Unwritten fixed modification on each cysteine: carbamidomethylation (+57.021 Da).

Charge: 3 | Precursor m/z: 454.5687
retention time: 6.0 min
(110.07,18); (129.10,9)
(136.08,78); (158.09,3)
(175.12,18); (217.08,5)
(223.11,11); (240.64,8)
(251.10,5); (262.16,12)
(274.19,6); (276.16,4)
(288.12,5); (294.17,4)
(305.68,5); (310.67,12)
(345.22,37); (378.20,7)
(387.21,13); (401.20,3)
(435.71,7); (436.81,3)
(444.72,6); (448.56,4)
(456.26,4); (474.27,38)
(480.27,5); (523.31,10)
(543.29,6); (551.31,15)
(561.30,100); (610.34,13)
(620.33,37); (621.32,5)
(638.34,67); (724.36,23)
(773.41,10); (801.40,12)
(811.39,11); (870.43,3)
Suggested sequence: HRVSASYSEAVR (confidence 99%)
Modified residues: none
Monoisotopic mass: 1360.6848 Da
Protein: SGNH hydrolase-type esterase domain-containing protein (SMACR_08835, A0A8S8ZB01)
Protein positions: 189-200
Neutral mass: 1360.684 Da
Residues the ladder does not order: H1-R2, V3-S4
Fragment matches: {"110.07": "H immonium", "136.08": "Y immonium", "158.09": "y1-NH3", "175.12": "y1", "217.08": "SE internal", "223.11": "SY-CO internal", "240.64": "b4 2+", "251.10": "SY internal", "274.19": "y2", "276.16": "b5 2+", "288.12": "SEA internal", "294.17": "b2", "310.67": "b6-H2O 2+", "345.22": "y3", "401.20": "b7 2+", "435.71": "b8-H2O 2+", "444.72": "b8 2+", "448.56": "prec-H2O 3+", "456.26": "y4-H2O", "474.27": "y4", "480.27": "b4", "523.31": "a5", "543.29": "y5-H2O", "551.31": "b5", "561.30": "y5", "610.34": "a6", "620.33": "b6-H2O", "638.34": "b6", "724.36": "y6", "773.41": "a7", "801.40": "b7", "811.39": "y7", "870.43": "b8-H2O"}

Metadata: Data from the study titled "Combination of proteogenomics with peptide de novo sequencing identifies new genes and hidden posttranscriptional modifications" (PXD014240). Derived from Sordaria macrospora. The sample: strain: R19027 (wild type); genotype: wild type; genome: PRJNA391581; material: mycelium; time: 7 days; medium: BMM liquid medium; method: trypsin digestion, pH 8. Proteolytic enzyme: trypsin.